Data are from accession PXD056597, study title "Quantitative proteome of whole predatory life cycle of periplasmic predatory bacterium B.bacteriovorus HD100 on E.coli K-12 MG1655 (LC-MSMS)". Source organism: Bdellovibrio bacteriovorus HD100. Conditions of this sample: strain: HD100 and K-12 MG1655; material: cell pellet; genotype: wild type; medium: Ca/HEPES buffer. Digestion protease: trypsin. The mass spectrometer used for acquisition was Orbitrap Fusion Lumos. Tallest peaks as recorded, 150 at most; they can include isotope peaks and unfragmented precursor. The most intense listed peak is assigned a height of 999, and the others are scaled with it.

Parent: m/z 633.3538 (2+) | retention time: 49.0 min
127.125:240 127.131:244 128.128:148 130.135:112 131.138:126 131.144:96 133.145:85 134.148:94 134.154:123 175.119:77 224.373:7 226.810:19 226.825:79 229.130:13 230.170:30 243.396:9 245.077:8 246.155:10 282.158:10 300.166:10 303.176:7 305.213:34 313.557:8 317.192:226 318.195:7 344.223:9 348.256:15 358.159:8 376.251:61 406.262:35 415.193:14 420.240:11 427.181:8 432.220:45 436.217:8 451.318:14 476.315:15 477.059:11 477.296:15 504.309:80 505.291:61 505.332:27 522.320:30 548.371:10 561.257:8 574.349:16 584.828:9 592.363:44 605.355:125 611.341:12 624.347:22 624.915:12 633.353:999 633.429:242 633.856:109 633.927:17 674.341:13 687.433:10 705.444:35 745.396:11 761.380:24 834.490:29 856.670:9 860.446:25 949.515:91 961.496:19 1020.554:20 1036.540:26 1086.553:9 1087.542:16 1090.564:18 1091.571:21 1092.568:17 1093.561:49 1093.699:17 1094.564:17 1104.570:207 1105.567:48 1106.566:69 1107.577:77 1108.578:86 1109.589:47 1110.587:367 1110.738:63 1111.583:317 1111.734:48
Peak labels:
175.119	y1
246.155	y2
317.192	y3
432.220	y4
561.257	y5
674.341	y6
761.380	y7
860.446	y8
406.262	b1
505.332	b2
592.363	b3
705.444	b4
834.490	b5
949.515	b6
1020.554	b7
229.130	y2-NH3
300.166	y3-NH3
415.193	y4-NH3
574.349	b3-H2O
687.433	b4-H2O
624.347	precursor-H2O^2+
633.353	precursor^2+
358.159	internal LED
305.213	whole tag
127.125	reporter
127.131	reporter
128.128	reporter
130.135	reporter
131.138	reporter
131.144	reporter
133.145	reporter
134.148	reporter
134.154	reporter
318.195	y3 isotope
633.856	precursor^2+ isotope
Top candidate: [+304.2071]-TVSLEDAAR, near certain, 99%
Modified residues: a TMTpro tag on the N-terminus; Explained intensity: 56%; Bonds covered: 8 of 8; Protein: AgmX/PglI C-terminal domain-containing protein (Bd1476, Q6MMZ3); Protein's organism: Bdellovibrio bacteriovorus; Precursor neutral mass: 1264.693 Da; Order taken from the database: none